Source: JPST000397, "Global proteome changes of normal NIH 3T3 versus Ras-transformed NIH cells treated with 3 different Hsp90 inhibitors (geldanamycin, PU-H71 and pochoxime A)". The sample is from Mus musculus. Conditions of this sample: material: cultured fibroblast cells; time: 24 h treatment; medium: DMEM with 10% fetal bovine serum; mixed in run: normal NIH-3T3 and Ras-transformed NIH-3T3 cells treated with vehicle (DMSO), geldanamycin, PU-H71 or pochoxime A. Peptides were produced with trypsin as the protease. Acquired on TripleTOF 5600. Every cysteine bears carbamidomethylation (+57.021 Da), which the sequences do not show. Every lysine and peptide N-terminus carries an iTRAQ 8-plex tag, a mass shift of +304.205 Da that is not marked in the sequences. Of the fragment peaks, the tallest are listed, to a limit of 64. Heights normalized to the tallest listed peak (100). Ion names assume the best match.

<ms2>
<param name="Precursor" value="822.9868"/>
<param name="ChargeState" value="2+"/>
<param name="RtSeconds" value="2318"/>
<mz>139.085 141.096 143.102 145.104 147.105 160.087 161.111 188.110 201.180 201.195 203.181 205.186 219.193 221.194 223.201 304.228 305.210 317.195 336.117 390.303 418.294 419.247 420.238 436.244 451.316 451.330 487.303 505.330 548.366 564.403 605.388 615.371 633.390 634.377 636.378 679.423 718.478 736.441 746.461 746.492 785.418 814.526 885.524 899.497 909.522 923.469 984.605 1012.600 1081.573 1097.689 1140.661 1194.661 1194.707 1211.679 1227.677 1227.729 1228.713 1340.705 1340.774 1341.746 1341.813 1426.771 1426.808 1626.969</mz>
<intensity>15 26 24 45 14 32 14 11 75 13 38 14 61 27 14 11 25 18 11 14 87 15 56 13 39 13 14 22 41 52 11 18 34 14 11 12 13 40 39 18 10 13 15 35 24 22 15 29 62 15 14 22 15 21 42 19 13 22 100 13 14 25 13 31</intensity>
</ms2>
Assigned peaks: y1 451.316; y2 564.403; y3 679.423; y4 736.441; y5 899.497; y6 1012.600; y7 1140.661; y8 1227.677; b1 418.294; b2 505.330; b3 633.390; b4 746.461; b5 909.522; b7 1081.573; b8 1194.661; b3-H2O 615.371; a1 390.303; a3 605.388; int. YGD 336.117; whole tag 305.210
Call: ISQLYGDLK
Confidence in the match: 99%
Mods: only the fixed ones
Elemental formula: C61[13C]14H125N17[15N]2O21
Calculated mass: 1643.9708 Da
Precursor error: -7.1 ppm
Cleavages seen: 8 of 8
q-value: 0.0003
Species: Mus musculus
Neutral mass: 1643.959 Da
Order taken from the database: none